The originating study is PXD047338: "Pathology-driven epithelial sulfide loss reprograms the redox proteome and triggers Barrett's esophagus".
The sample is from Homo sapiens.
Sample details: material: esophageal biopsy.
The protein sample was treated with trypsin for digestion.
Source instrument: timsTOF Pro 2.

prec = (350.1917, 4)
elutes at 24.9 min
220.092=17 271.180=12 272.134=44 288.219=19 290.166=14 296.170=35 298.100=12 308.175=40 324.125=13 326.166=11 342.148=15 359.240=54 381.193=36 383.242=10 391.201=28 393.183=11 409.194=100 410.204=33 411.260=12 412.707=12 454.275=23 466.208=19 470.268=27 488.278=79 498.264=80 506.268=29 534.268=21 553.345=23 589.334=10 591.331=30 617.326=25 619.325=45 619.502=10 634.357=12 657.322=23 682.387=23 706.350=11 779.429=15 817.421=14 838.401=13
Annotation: 383.242 (y3 +HVK), 454.275 (y4 +A), 553.345 (y5 +V), 682.387 (y6 +E), 779.429 (y7 +P), 272.134 (b2 +RD), 409.194 (b3 +H), 619.325 (b5 +PL), 617.326 (b11-H2O++), 381.193 (a3), 591.331 (a5), 534.268 (PEVAH internal)
Candidate peptides:
  RDHPLPEVAHVK (fairly high, 90%)
Elemental formula: C62H100N20O17; Theoretical neutral mass: 1396.7575 Da; Precursor mass error: -14.2 ppm; Matched intensity: 37%; Bonds covered: 7 of 11; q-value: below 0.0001; Observed mass: 1396.738 Da; Order taken from the database: R1-D2, P4-L5, H10-K12